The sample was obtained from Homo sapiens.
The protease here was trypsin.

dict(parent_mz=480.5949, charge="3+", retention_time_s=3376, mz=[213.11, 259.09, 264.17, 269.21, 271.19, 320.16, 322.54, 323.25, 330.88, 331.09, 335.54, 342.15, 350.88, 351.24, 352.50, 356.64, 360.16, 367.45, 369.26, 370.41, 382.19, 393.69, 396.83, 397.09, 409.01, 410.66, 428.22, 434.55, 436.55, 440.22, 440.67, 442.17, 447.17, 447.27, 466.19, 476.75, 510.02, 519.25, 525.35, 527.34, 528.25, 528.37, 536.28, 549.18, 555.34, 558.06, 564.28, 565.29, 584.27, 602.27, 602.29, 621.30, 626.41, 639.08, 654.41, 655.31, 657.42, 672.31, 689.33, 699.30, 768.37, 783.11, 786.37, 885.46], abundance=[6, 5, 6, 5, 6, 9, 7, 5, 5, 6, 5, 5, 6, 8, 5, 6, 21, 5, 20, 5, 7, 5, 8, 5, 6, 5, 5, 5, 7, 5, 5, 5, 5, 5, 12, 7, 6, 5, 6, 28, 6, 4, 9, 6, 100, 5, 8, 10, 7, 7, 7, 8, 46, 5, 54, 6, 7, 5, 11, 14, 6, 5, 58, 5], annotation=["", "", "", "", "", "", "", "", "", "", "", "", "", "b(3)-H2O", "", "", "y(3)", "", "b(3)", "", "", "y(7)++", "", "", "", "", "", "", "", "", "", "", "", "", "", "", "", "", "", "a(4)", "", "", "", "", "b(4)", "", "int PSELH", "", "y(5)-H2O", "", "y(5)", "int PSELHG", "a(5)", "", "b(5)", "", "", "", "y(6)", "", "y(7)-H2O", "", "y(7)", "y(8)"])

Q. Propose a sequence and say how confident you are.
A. RLVWVPSELHGF, 99%

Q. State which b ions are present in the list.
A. b3, b4 and b5.

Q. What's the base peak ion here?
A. m/z 555.34 corresponds to b(4), i.e. the first 4 residues (RLVW), charge 1+.

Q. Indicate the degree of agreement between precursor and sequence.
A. Error in ppm: -6.4 (calculated m/z 480.5980).

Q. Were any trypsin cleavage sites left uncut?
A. Cleavage did not occur after R1; the total is 1.